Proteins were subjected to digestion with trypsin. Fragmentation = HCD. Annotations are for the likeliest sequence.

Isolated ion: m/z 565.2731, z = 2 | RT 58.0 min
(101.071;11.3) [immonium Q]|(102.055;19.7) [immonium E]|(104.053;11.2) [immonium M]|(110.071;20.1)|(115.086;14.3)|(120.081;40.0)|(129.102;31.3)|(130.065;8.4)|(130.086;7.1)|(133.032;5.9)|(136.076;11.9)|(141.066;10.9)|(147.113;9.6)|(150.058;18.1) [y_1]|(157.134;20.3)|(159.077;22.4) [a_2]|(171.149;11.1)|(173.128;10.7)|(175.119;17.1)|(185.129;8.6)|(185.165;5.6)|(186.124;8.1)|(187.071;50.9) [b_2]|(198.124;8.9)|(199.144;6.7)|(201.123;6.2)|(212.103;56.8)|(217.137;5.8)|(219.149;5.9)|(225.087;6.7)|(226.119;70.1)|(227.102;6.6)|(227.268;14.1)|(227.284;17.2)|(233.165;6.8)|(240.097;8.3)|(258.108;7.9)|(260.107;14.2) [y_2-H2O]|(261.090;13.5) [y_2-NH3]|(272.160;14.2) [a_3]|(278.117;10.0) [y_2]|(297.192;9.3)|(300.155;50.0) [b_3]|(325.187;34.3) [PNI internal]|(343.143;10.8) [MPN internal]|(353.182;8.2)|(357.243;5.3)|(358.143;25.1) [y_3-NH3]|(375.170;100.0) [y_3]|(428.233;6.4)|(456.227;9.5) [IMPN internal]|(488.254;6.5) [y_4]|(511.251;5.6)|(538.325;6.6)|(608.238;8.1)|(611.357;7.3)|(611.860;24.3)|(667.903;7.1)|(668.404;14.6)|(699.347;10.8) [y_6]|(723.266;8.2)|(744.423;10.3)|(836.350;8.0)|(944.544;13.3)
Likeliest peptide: GEIMPNIPQM
Reliability: very strong, 99%
Competing matches: n/a
PTMs: none | Chemical formula: C48H80N12O15S2 | Error: +0.8 ppm | Bonds covered: 7 of 9